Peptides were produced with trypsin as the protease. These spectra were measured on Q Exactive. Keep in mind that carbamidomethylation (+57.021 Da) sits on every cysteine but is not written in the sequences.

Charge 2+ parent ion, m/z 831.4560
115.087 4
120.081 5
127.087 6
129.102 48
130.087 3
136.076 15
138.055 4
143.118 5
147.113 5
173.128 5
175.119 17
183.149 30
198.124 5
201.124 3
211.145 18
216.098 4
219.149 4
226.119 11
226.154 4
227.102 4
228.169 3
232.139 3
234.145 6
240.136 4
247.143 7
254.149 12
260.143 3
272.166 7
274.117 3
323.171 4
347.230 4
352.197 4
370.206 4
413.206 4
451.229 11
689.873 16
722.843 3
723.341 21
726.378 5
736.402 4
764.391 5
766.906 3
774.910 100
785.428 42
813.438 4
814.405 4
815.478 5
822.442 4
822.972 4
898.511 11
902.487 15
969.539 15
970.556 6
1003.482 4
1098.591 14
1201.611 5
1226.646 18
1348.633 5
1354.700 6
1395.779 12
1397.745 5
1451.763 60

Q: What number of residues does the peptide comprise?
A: Its length is 15 residues.

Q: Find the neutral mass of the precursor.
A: In daltons, 1660.897, from (m/z − 1.00728) × 2.

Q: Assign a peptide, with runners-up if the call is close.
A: LPPQQEALPQLSQGR
P(correct): 0.99
Close rivals: none in contention

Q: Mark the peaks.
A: 774.910 is y14^2+ | 1451.763 is y13 | 785.428 is y7 | 183.149 is a2 | 1226.646 is y11 | 211.145 is b2 | 175.119 is y1 | 969.539 is y9 | 1098.591 is y10 | 451.229 is internal PPQQ | 898.511 is y8 | 226.119 is internal PQ | 1354.700 is y12 | 198.124 is internal PQ-CO | 173.128 is internal LS-CO | 726.378 is y13^2+ | 764.391 is b7 | 323.171 is internal PPQ | 736.402 is a7 | 216.098 is internal SQ | 822.442 is prec-H2O^2+ | 201.124 is internal LS | 232.139 is y2

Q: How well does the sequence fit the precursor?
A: The expected m/z is 831.4521, making the error +4.7 ppm.

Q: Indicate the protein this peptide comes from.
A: Uncharacterized protein (DPMN_059917, A0A9D4HH28), residues 228 to 242.